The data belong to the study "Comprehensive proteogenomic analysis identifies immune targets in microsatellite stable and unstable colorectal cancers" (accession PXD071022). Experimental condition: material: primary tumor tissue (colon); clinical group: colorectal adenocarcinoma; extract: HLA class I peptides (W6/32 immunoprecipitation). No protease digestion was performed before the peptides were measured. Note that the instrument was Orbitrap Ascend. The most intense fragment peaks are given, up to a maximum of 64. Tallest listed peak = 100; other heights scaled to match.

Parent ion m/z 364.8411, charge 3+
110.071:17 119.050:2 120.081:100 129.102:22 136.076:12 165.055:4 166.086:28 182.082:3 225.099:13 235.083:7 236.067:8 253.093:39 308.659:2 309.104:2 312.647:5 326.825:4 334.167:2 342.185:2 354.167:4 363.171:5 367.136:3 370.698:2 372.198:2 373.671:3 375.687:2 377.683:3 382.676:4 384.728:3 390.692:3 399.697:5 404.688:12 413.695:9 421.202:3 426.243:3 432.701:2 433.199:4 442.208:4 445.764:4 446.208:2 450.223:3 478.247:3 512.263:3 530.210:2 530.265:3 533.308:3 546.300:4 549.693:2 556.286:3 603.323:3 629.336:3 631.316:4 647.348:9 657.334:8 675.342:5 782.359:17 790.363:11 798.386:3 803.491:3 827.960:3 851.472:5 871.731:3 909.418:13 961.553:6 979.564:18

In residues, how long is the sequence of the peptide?
9 residues long.

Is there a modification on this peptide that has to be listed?
No, nothing to report.

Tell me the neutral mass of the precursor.
M = (m/z − 1.00728) × 3 = 1091.501 Da.

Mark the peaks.
imm H	110.07
imm F	120.08
y(1)	166.09
a(2)	225.10
b(2)-H2O	235.08
b(2)	253.09
b(5) 2+	312.65
b(6)-H2O 2+	354.17
b(6) 2+	363.17
b(3)	367.14
internal NTR	372.20
b(7)-H2O 2+	404.69
b(7) 2+	413.70
b(8)-H2O	909.42

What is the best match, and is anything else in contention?
DHNTRTTTF
P(correct): 99%

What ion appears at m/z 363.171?
m/z 363.171 is assigned as b(6) 2+, that is, the first 6 residues (DHNTRT), charge 2+.